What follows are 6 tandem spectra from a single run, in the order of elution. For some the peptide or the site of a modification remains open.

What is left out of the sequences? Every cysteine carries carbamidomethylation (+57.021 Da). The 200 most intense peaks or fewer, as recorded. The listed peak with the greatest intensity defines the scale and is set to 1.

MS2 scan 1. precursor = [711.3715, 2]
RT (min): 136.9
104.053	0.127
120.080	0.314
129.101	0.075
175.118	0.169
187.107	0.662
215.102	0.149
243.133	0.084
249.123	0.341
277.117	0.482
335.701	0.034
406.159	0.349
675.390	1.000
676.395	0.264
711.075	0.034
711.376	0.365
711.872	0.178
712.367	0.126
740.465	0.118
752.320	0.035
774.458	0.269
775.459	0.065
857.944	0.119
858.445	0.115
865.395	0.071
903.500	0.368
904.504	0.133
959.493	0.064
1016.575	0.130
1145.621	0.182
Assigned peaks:
m/z 175.118: y1
m/z 675.390: y5
m/z 774.458: y6
m/z 903.500: y7
m/z 1016.575: y8
m/z 1145.621: y9
m/z 277.117: b2
m/z 406.159: b3
m/z 249.123: a2
m/z 711.376: parent^2+
m/z 243.133: internal-EL
m/z 120.080: imm. F
m/z 676.395: y5 isotope
m/z 711.872: parent^2+ isotope
m/z 775.459: y6 isotope
m/z 904.504: y7 isotope
Potential peptides:
1. FEELEVPFQKR (99%)
Observed mass: 1420.728 Da
Stretches of unproven order: F1-E2, P7-K10

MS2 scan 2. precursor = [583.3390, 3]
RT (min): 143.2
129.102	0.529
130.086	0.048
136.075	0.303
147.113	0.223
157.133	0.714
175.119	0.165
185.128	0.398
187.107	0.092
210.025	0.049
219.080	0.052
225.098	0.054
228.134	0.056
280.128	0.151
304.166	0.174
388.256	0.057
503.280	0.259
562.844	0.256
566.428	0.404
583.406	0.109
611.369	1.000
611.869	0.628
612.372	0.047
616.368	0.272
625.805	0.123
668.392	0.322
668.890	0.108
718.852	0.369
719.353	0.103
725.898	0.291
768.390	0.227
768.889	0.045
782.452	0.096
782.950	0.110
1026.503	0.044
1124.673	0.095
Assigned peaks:
m/z 147.113: y1
m/z 1124.673: y11
m/z 562.844: y11^2+
m/z 611.369: y12^2+
m/z 668.392: y13^2+
m/z 725.898: y14^2+
m/z 782.452: y15^2+
m/z 185.128: b2
m/z 129.102: y1-H2O
m/z 130.086: y1-NH3
m/z 157.133: a2
m/z 611.869: y12^2+ isotope
m/z 612.372: y12^2+ 2nd isotope
m/z 668.890: y13^2+ isotope
m/z 782.950: y15^2+ isotope
Potential peptides:
1. AIIDNPPAVIRDGGVLK (45%)
2. AILDNPPAVIRDGGVLK (45%)
Leucine and isoleucine cannot be told apart here.
Observed mass: 1746.995 Da

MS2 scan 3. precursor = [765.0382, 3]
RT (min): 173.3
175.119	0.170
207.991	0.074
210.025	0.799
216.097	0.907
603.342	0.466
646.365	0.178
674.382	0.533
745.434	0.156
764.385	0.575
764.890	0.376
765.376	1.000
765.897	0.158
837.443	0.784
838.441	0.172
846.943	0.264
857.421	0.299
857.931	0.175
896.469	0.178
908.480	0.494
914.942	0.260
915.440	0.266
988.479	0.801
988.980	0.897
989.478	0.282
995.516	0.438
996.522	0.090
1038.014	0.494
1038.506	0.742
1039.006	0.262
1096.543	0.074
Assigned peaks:
m/z 175.119: y1
m/z 603.342: y5
m/z 674.382: y6
m/z 837.443: y7
m/z 908.480: y8
m/z 995.516: y9
m/z 1096.543: y10
m/z 216.097: internal-GTG
m/z 838.441: y7 isotope
m/z 996.522: y9 isotope
Potential peptides:
1. STVGTNSGTGTSFTSAYASLVER (90%)
Observed mass: 2292.093 Da
Stretches of unproven order: S1-F13, S19-E22

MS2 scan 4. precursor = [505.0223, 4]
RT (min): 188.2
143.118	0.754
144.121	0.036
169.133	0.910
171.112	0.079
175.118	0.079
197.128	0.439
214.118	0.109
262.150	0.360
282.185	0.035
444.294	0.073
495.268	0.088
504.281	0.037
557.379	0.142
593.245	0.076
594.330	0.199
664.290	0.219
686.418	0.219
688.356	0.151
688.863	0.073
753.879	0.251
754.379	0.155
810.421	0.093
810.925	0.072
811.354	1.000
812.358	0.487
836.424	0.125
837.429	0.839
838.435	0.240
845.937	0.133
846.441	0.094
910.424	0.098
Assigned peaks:
m/z 175.118: y1
m/z 282.185: y4^2+
m/z 688.356: y10^2+
m/z 753.879: y11^2+
m/z 810.421: y12^2+
m/z 845.937: y13^2+
m/z 214.118: b2
m/z 837.429: y13-NH3^2+
m/z 504.281: internal-DIKF
m/z 688.863: y10^2+ isotope
m/z 754.379: y11^2+ isotope
m/z 810.925: y12^2+ isotope
m/z 846.441: y13^2+ isotope
Potential peptides:
1. VNLALMEERWPDIKFR (90%)
Observed mass: 2016.060 Da
Stretches of unproven order: V1-N2, E7-D12, I13-F15

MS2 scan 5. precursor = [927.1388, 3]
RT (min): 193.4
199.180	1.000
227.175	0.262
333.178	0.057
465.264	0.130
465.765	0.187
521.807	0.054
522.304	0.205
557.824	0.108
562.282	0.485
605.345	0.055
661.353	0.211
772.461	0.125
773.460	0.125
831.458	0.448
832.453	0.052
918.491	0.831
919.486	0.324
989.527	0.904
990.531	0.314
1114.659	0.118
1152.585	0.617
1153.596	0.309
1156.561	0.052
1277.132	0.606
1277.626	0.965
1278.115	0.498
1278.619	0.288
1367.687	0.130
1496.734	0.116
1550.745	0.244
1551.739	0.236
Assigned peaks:
m/z 333.178: y3
m/z 562.282: y5
m/z 661.353: y6
m/z 831.458: y8
m/z 918.491: y9
m/z 989.527: y10
m/z 1152.585: y11
m/z 1367.687: y13
m/z 1496.734: y14
m/z 1277.132: y24^2+
m/z 227.175: b2
m/z 199.180: a2
m/z 919.486: y9 isotope
m/z 990.531: y10 isotope
m/z 1153.596: y11 isotope
m/z 1277.626: y24^2+ isotope
Potential peptides:
1. IIGNATDEVKEIESQYASGLVTQGEK (90%)
Observed mass: 2778.395 Da
Stretches of unproven order: G3-I12, S14-Q15, G19-L20, T22-Q23, G24-K26

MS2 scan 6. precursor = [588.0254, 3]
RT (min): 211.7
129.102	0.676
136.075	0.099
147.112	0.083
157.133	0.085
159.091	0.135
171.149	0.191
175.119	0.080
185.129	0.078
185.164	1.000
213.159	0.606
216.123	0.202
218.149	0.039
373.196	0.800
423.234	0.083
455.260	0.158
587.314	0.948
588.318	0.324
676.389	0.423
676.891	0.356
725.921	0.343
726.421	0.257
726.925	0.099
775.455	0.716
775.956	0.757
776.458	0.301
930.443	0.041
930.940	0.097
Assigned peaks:
m/z 147.112: y1
m/z 218.149: y2
m/z 676.389: y12^2+
m/z 725.921: y13^2+
m/z 775.455: y14^2+
m/z 213.159: b2
m/z 129.102: y1-H2O
m/z 185.164: a2
m/z 136.075: imm. Y
m/z 676.891: y12^2+ isotope
m/z 726.421: y13^2+ isotope
m/z 726.925: y13^2+ 2nd isotope
m/z 775.956: y14^2+ isotope
m/z 776.458: y14^2+ 2nd isotope
Potential peptides:
1. LVVVGYLRLPVSFTAK (90%)
Observed mass: 1761.054 Da
Stretches of unproven order: L1-V2, G5-T14

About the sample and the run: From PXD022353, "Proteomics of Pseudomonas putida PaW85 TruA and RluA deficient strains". Material from Pseudomonas putida KT2440 was analysed. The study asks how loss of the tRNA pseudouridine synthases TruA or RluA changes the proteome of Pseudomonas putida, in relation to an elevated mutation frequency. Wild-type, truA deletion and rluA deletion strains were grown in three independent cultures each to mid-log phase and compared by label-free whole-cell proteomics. Sample details: strain: PaW85 (KT2440 isogenic); material: whole cells; genotype: wild type; medium: M9 glucose + casamino acids; time: mid-log phase. The protease used was trypsin. The data come from LTQ Orbitrap XL.